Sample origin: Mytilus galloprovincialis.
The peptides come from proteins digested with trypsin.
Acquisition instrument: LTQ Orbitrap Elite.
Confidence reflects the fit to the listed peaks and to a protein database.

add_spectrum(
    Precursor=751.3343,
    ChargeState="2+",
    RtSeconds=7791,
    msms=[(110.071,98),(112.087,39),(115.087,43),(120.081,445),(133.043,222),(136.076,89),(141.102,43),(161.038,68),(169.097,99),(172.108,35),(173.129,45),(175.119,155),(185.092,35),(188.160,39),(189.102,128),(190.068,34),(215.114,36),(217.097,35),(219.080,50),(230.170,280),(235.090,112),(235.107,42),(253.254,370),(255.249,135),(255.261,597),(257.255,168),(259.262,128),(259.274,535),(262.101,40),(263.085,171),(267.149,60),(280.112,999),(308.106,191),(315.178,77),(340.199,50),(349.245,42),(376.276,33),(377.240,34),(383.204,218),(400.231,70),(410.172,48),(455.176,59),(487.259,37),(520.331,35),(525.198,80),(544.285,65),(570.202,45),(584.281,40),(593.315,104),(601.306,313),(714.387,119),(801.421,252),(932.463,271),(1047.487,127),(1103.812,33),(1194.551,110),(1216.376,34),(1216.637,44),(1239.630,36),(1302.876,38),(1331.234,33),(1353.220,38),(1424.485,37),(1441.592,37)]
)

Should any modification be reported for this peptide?
Yes, record carbamidomethylation on C1.

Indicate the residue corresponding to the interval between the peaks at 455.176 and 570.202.
Difference 115.026, in line with aspartate (D) (residue mass 115.027).

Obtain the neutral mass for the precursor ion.
Applying (m/z − 1.00728) × 2 yields 1500.654 Da.

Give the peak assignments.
{"a2+": 280.112, "immonium F": 120.081, "y7+": 601.306, "y10+": 932.463, "y9+": 801.421, "a1+": 133.043, "y4-NH3+": 383.204, "b2+": 308.106, "y1+": 175.119, "y11+": 1047.487, "y8+": 714.387, "y12+": 1194.551, "PA internal": 169.097, "y4+": 400.231, "y6+": 544.285, "b3+": 455.176, "MS internal": 219.080, "FFD internal": 410.172, "b4+": 570.202, "PA-CO internal": 141.102, "y7-NH3+": 584.281, "immonium R-NH3": 112.087, "y5+": 487.259, "y2-NH3+": 215.114, "SP internal": 185.092}

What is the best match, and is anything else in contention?
C[Carbamidomethyl]FFDMSIGGSPAGR (confidence 99%)

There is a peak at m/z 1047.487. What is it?
The identity of the m/z 1047.487 peak is y11+: the last 11 residues (DMSIGGSPAGR), charge 1+.